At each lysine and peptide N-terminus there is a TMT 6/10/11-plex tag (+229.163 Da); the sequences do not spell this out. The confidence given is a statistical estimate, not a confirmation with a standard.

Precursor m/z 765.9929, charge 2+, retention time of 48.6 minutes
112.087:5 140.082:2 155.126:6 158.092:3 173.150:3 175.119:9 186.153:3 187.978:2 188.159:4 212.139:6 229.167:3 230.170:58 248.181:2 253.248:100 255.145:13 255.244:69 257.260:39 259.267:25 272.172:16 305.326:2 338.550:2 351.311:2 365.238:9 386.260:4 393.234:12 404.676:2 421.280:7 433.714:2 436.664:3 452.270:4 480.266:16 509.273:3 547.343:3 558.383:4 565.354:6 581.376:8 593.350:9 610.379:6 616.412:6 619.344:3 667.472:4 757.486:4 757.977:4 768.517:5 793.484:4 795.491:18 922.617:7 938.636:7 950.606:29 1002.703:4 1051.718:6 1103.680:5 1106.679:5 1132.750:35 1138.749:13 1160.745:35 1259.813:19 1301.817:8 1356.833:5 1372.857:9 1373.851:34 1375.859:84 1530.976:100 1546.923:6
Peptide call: YSLKPLVPR
How sure: 0.99
Error: +0.9 ppm
Intensity explained: 46%
Neutral mass: 1529.971 Da
Fragment ions:
1530.976 p
230.170 tag ion
1132.750 a6
1160.745 b6
950.606 b4
1259.813 b7
480.266 b2
272.172 y2
1138.749 y8
255.145 y2-NH3
393.234 b1
593.350 b3
175.119 y1
365.238 a1
581.376 y5
922.617 a4
938.636 y6
1051.718 y7
565.354 a3
112.087 imm(R-NH3)
558.383 internal-SLK
452.270 a2
667.472 internal-KPLV
757.486 p-NH3(2+)
158.092 y1-NH3

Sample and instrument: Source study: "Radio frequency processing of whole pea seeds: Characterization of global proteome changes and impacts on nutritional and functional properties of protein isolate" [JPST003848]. The sample comes from Lathyrus oleraceus subsp. oleraceus. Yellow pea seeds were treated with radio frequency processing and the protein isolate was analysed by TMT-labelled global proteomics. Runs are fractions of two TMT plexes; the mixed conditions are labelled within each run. Recorded for this sample: material: seed protein isolate. Enzyme: trypsin. Measurements were performed with Q Exactive as the instrument.